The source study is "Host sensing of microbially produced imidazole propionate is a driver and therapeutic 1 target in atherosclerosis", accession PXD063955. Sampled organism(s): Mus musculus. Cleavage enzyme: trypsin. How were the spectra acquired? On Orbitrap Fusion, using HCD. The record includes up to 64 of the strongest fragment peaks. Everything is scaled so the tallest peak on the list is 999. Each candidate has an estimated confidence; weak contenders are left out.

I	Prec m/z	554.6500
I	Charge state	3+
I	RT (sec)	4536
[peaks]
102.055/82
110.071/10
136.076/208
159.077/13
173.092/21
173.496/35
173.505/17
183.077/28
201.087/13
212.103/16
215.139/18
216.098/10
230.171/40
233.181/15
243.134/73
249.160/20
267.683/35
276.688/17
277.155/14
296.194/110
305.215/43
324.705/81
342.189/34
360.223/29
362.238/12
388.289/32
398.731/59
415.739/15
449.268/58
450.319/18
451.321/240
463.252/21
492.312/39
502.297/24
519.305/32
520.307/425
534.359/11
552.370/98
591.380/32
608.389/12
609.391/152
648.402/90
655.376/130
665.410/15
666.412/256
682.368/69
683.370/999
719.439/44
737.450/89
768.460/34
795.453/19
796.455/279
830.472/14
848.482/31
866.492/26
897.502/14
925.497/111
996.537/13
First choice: [+304.2071]-GSAYLEAGGTK[+304.2071] (99%)
Modifications: a TMTpro tag on the N-terminus and a TMTpro tag on K11; Monoisotopic mass: 1660.9281 Da; Error: +0.0 ppm; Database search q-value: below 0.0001; Protein match: Exosome complex component MTR3 (Exosc6, Q8BTW3); Protein positions: 51-61; Taxon: Mus musculus; Neutral mass: 1660.928 Da; Residues the ladder does not order: none
Labelled peaks: immonium E (102.055); immonium Y (136.076); SA internal (159.077); EA-CO internal (173.092); EA-H2O internal (183.077); EA internal (201.087); LE-CO internal (215.139); GGT internal (216.098); LE internal (243.134); YL-CO internal (249.160); y2-H2O^2+ (267.683); y2^2+ (276.688); YL internal (277.155); y3-H2O^2+ (296.194); whole tag (305.215); y4-H2O^2+ (324.705); y5-H2O^2+ (360.223); b1 (362.238); b2 (449.268); y1 (451.321); a3 (492.312); b3-H2O (502.297); b3 (520.307); y2-H2O (534.359); y2 (552.370); y3-H2O (591.380); y3 (609.391); y4-H2O (648.402); a4 (655.376); y4 (666.412); b4 (683.370); y5-H2O (719.439); y5 (737.450); a5 (768.460); b5 (796.455); y6-H2O (848.482); y6 (866.492); a6 (897.502); b6 (925.497); b7 (996.537)